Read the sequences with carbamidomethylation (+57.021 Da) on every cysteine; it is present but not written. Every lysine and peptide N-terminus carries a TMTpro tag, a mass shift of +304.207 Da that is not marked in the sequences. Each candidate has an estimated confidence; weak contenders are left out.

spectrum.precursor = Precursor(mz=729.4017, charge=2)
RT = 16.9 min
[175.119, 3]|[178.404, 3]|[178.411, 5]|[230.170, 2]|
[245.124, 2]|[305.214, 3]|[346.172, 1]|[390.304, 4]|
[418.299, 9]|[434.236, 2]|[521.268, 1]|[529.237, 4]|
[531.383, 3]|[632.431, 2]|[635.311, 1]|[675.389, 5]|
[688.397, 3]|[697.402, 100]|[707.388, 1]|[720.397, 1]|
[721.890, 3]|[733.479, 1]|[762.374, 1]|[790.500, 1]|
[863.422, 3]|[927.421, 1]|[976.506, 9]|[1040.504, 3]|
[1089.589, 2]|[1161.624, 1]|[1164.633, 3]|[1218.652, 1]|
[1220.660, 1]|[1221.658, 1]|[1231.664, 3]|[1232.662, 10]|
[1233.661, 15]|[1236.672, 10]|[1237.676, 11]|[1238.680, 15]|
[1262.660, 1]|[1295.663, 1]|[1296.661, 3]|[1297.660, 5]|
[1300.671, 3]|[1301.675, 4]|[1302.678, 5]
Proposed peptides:
1. ILTTGM[Oxidation]SATSR (0.90)
Modifications: oxidation on M6; Molecular formula: C54[13C]7H109N15[15N]2O21S; Matched intensity: 56%; Bond coverage: 8 of 10; Order not fixed by the main ion series: A8-S10
What each peak is: 175.119 [y1] | 245.124 [y2-17] | 305.214 [cleaved tag] | 346.172 [y3-17] | 390.304 [a1] | 418.299 [b1] | 434.236 [y4] | 521.268 [y5] | 531.383 [b2] | 632.431 [b3] | 697.402 [parent-64(2+)] | 720.397 [parent-18(2+)] | 733.479 [b4] | 762.374 [y8-64] | 790.500 [b5] | 863.422 [y9-64] | 927.421 [y9] | 976.506 [y10-64] | 1040.504 [y10]

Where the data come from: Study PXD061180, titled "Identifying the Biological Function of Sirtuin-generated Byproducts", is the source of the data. Species of origin: Homo sapiens. Sample conditions: strain: HCT116; material: cell lysate; extract: soluble fraction after 48-58 °C heat gradient; multiplexed treatments: water control, O-acetyl-ADP-ribose, ADP-ribose, nicotinamide, NAD, AMP (1 mM each). Protease: trypsin. Fragmentation by HCD; spectra measured on Orbitrap Fusion Lumos.